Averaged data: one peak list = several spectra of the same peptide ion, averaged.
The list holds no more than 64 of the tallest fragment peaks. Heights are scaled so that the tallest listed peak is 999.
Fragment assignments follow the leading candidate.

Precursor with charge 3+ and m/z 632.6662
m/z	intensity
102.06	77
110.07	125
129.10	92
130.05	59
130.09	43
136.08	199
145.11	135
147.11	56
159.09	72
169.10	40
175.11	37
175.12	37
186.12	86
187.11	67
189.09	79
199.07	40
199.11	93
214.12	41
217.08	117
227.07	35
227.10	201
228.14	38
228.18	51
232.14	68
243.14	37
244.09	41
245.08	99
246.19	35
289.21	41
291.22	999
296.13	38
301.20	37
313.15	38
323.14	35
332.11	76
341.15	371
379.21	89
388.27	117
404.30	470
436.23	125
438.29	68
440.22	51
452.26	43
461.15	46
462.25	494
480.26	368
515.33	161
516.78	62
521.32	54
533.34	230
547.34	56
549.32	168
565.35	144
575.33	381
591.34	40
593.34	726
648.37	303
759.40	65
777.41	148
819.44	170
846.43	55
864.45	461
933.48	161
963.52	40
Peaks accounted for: 291.22 [y1] | 404.30 [y2] | 533.34 [y3] | 648.37 [y4] | 777.41 [y5] | 864.45 [y6] | 963.52 [y7] | 759.40 [y12++] | 232.14 [b1] | 379.21 [b2] | 480.26 [b3] | 593.34 [b4] | 819.44 [b6] | 933.48 [b7] | 515.33 [y3-H2O] | 846.43 [y6-H2O] | 462.25 [b3-H2O] | 575.33 [b4-H2O] | 452.26 [a3] | 565.35 [a4] | 169.10 [internal VS-H2O] | 186.12 [internal NV-CO] | 187.11 [internal VS] | 189.09 [internal SE-CO] | 199.07 [internal SE-H2O] | 199.11 [internal PE-CO] | 214.12 [internal NV] | 217.08 [internal SE] | 227.07 [internal ED-H2O] | 227.10 [internal PE] | 243.14 [internal EI] | 244.09 [internal EN] | 245.08 [internal ED] | 323.14 [internal PEN-H2O] | 332.11 [internal SED] | 341.15 [internal PEN] | 440.22 [internal PENV] | 461.15 [internal SEDE] | 102.06 [E immonium] | 145.11 [intact tag]
Top candidate: (+144.10)-SFTLPENVSEDEIK(+144.10), secure, 99%
Modifications: an iTRAQ 4-plex tag on the N-terminus and an iTRAQ 4-plex tag on K14
Elemental formula: C78[13C]6H134N18[15N]2O29
Theoretical neutral mass: 1894.9768 Da
Bonds covered: 12 of 13
Residues whose order the peaks leave open: P5-E6

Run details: The biological source of the sample is Plasmodium falciparum. Precursors were fragmented using HCD.